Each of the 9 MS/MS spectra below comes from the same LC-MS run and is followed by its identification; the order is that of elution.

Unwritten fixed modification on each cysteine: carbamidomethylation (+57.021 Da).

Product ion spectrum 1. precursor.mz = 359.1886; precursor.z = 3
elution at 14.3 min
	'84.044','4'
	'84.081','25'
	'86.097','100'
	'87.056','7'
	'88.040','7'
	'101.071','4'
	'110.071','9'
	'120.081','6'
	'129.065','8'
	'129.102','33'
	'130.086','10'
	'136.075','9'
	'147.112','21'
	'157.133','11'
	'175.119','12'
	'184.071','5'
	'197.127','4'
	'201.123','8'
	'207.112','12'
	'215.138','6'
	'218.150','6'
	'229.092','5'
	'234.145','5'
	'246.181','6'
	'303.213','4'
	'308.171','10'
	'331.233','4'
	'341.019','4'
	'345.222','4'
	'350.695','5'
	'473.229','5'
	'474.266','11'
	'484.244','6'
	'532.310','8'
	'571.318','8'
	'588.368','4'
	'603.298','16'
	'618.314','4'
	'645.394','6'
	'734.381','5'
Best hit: INNYSHISK, firm, 98%
Modified residues: none
Elemental formula: C47H74N14O15
Mass error: -1.7 ppm
Matched intensity: 58%
Organism: Nasonia vitripennis
Peak assignments: 84.081 = imm(K-NH3), 86.097 = imm(L/I), 87.056 = imm(N), 110.071 = imm(H), 129.102 = y1-H2O, 130.086 = y1-NH3, 136.075 = imm(Y), 147.112 = y1, 201.123 = internal IS, 229.092 = internal NN, 234.145 = y2, 473.229 = y8-NH3²⁺, 571.318 = y5, 734.381 = y6

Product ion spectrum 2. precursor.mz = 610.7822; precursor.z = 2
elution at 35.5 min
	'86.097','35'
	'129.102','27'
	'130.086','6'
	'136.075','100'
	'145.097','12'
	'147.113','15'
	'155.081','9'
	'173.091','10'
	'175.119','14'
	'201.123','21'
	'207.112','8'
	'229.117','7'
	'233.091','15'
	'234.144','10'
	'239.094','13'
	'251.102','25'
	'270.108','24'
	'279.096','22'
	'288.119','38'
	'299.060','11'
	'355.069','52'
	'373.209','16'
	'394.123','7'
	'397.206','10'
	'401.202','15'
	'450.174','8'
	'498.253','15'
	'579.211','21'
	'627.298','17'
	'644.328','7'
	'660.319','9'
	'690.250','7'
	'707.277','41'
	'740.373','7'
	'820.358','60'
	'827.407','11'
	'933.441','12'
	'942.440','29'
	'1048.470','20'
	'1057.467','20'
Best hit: ATDILQECDR, firm, 99%
Modified residues: only the fixed ones
Elemental formula: C48H81N15O20S
Mass error: -0.4 ppm
Matched intensity: 46%
Organism: Nasonia vitripennis
Peak assignments: 86.097 = imm(L/I), 145.097 = a2, 155.081 = b2-H2O, 173.091 = b2, 175.119 = y1, 201.123 = internal DI-CO, 229.117 = internal DI, 270.108 = b3-H2O, 288.119 = b3, 373.209 = a4, 401.202 = b4, 450.174 = y3, 579.211 = y4, 690.250 = y5-NH3, 707.277 = y5, 820.358 = y6, 933.441 = y7, 1048.470 = y8
Probably mixed in: YDDSIETYSK, 2+, precursor 610.77. Ions: 147.113 = y1, 234.144 = y2, 279.096 = b2, 394.123 = b3, 397.206 = y3, 498.253 = y4, 627.298 = y5, 827.407 = y7, 942.440 = y8, 1057.467 = y9

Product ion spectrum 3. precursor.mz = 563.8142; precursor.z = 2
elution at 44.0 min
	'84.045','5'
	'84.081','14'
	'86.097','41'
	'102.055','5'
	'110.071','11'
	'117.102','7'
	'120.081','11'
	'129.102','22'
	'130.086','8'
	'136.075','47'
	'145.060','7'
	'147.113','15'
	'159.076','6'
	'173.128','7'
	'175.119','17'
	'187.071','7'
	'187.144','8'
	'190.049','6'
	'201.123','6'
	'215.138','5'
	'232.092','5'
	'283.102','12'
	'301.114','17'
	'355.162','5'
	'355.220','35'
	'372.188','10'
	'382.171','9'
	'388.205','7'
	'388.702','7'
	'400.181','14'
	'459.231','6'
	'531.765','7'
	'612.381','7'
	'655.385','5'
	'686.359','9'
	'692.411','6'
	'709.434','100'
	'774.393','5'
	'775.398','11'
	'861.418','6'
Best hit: SGSSVPPILNR, firm, 99%
Modified residues: none
Elemental formula: C48H83N15O16
Mass error: -0.3 ppm
Matched intensity: 46%
Organism: Nasonia vitripennis
Peak assignments: 86.097 = imm(L/I), 145.060 = b2, 175.119 = y1, 232.092 = b3, 301.114 = b4-H2O, 355.220 = y6²⁺, 400.181 = b5-H2O, 612.381 = y5, 692.411 = y6-NH3, 709.434 = y6

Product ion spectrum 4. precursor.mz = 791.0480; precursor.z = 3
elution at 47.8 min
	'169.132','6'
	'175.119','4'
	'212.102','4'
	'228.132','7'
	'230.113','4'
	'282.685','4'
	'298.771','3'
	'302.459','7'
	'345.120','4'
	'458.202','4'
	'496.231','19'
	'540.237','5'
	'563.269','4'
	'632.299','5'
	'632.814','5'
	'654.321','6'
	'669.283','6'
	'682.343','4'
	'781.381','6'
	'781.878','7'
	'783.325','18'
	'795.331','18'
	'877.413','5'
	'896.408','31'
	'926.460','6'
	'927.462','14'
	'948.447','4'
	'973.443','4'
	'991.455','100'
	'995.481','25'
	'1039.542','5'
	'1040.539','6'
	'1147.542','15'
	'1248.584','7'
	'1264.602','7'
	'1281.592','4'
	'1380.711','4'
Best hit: SDHTEVNIVQTGVPVSEEDSTK, good, 90%
Modified residues: none
Elemental formula: C98H159N27O41
Mass error: +1.5 ppm
Matched intensity: 69%
Organism: Nasonia vitripennis
Peak assignments: 212.102 = internal QT-H2O, 228.132 = internal NI, 230.113 = internal QT, 496.231 = y9²⁺, 632.299 = b12-H2O²⁺, 669.283 = b6, 783.325 = b7, 795.331 = y7, 896.408 = b8, 973.443 = y9-H2O, 991.455 = y9, 995.481 = b9, 1147.542 = y11, 1248.584 = y12, 1281.592 = b12

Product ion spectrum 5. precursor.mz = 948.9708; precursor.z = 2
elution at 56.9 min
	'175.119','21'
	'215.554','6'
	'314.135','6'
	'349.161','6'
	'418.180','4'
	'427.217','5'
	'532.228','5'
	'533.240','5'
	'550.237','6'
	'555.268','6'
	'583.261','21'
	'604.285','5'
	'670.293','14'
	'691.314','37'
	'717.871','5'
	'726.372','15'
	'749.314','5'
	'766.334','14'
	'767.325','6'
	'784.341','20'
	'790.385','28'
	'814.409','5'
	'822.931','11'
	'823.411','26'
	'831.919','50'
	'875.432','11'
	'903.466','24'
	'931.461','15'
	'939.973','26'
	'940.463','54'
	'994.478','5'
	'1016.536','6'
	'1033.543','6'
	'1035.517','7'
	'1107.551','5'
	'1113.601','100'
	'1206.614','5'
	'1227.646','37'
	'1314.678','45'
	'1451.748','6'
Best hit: FSPNHSNPIIVSAGWDR, firm, 99%
Modified residues: none
Elemental formula: C85H125N25O25
Mass error: -0.4 ppm
Matched intensity: 87%
Organism: Nasonia vitripennis
Peak assignments: 175.119 = y1, 349.161 = internal PNH, 533.240 = y4, 550.237 = internal PNHSN, 555.268 = a5, 583.261 = b5, 604.285 = y5, 670.293 = b6, 691.314 = y6, 726.372 = y13²⁺, 766.334 = b7-H2O, 784.341 = b7, 790.385 = y7, 823.411 = y15-NH3²⁺, 831.919 = y15²⁺, 875.432 = y16²⁺, 903.466 = y8, 939.973 = p-H2O²⁺, 940.463 = p-NH3²⁺, 994.478 = b9, 1107.551 = b10, 1113.601 = y10, 1206.614 = b11, 1227.646 = y11, 1314.678 = y12, 1451.748 = y13

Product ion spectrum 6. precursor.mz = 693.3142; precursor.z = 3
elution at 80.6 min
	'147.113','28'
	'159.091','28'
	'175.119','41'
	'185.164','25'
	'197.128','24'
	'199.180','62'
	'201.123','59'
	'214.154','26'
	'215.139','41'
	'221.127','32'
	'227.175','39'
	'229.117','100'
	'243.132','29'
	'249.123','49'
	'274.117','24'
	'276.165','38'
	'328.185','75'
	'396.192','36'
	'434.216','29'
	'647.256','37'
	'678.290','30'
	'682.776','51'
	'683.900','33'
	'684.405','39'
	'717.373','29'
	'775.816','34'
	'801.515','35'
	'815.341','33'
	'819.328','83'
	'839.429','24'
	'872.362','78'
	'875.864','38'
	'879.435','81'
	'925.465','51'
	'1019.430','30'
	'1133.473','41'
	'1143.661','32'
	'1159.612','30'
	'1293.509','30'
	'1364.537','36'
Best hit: IDVLSWACNFGHEDCVR, firm, 99%
Modified residues: only the fixed ones
Elemental formula: C89H132N26O28S2
Mass error: +3.0 ppm
Matched intensity: 53%
Peak assignments: 159.091 = imm(W), 175.119 = y1, 201.123 = a2, 229.117 = b2, 274.117 = internal SW, 328.185 = b3, 434.216 = y3, 647.256 = y10²⁺, 678.290 = y5, 682.776 = y11²⁺, 775.816 = y12²⁺, 815.341 = y6, 819.328 = y13²⁺, 872.362 = y7, 875.864 = y14²⁺, 1019.430 = y8, 1133.473 = y9, 1293.509 = y10, 1364.537 = y11

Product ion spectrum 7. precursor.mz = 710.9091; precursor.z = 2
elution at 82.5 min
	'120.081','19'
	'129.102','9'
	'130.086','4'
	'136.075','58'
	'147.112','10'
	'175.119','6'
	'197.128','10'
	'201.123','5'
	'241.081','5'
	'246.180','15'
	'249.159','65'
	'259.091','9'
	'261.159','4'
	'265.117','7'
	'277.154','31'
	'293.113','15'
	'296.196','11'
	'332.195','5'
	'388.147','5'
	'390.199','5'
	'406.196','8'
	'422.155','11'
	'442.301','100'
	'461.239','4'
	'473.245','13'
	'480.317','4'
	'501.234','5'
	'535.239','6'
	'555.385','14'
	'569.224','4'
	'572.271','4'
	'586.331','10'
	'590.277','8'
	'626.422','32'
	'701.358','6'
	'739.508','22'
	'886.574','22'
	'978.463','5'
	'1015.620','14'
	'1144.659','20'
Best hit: IYEEFLAIPVVK, firm, 99%
Modified residues: none
Elemental formula: C70H109N13O18
Mass error: +1.6 ppm
Matched intensity: 88%
Organism: Nasonia vitripennis
Peak assignments: 120.081 = imm(F), 129.102 = y1-H2O, 130.086 = y1-NH3, 136.075 = imm(Y), 147.112 = y1, 197.128 = internal PV, 241.081 = internal EE-H2O, 246.180 = y2, 249.159 = a2, 259.091 = internal EE, 261.159 = internal FL, 265.117 = internal YE-CO, 277.154 = b2, 293.113 = internal YE, 296.196 = internal PVV, 332.195 = internal FLA, 390.199 = internal EFL, 406.196 = b3, 422.155 = internal YEE, 442.301 = y4, 461.239 = internal EFLA, 535.239 = b4, 555.385 = y5, 569.224 = internal YEEF, 626.422 = y6, 739.508 = y7, 886.574 = y8, 1015.620 = y9, 1144.659 = y10
Probably mixed in: GIDVQQVSLVINYDLPSNR, 3+, precursor 710.71. Ions: 175.119 = y1, 473.245 = y4, 586.331 = y5, 701.358 = y6, 978.463 = y8

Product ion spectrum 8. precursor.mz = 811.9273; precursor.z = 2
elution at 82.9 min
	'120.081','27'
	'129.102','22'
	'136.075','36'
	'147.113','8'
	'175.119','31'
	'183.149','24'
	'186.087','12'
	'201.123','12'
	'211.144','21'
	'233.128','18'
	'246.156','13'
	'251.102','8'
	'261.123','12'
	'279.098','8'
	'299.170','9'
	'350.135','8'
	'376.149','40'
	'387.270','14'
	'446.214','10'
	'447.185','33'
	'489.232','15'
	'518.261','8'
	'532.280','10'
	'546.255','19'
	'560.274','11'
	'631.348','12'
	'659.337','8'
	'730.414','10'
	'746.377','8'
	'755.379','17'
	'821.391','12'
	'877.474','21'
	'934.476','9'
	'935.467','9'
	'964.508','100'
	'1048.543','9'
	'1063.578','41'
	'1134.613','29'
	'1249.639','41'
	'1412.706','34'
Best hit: LPYDAVSFEVDLVR, firm, 99%
Modified residues: none
Elemental formula: C75H115N17O23
Mass error: +3.0 ppm
Matched intensity: 82%
Organism: Nasonia vitripennis
Peak assignments: 120.081 = imm(F), 136.075 = imm(Y), 175.119 = y1, 183.149 = a2, 211.144 = b2, 233.128 = internal PY-CO, 251.102 = internal YD-CO, 261.123 = internal PY, 279.098 = internal YD, 350.135 = internal YDA, 376.149 = internal PYD, 387.270 = y3, 447.185 = internal PYDA, 489.232 = b4, 546.255 = internal PYDAV, 560.274 = b5, 631.348 = a6, 659.337 = b6, 730.414 = y6, 746.377 = b7, 755.379 = y13²⁺, 877.474 = y7, 964.508 = y8, 1063.578 = y9, 1134.613 = y10, 1249.639 = y11, 1412.706 = y12

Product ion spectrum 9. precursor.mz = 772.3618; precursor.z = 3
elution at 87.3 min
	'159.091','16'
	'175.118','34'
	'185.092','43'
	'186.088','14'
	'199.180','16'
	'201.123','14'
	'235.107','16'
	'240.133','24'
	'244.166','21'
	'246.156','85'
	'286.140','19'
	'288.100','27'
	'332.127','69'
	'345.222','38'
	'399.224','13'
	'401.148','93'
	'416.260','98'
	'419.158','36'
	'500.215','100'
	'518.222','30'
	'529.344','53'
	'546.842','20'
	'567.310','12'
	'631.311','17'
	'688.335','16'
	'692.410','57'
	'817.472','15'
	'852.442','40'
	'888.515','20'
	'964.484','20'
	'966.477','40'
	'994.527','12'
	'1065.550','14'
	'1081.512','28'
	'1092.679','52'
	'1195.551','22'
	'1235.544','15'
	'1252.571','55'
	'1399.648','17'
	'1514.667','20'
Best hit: (ac)-AAM(ox)SVIGIDFGNDNCYIAVAR, firm, 99%
Modified residues: acetylation on the N-terminus and oxidation on M3
Elemental formula: C99H155N27O33S2
Mass error: -3.7 ppm
Matched intensity: 78%
Peak assignments: 175.118 = y1, 185.092 = b2, 246.156 = y2, 286.140 = internal GID, 332.127 = b3, 345.222 = y3, 399.224 = internal IGID, 401.148 = b4-H2O, 416.260 = y4, 419.158 = b4, 500.215 = b5-H2O, 518.222 = b5, 529.344 = y5, 567.310 = b6-CH4SO, 631.311 = b6, 688.335 = b7, 692.410 = y6, 852.442 = y7, 966.477 = y8, 1081.512 = y9, 1195.551 = y10, 1235.544 = y11-NH3, 1252.571 = y11, 1399.648 = y12, 1514.667 = y13

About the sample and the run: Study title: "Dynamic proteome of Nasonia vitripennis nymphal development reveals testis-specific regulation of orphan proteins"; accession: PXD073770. This sample is of Nasonia vitripennis origin. The digestion used trypsin. The experiment used Q Exactive HF as its mass spectrometer.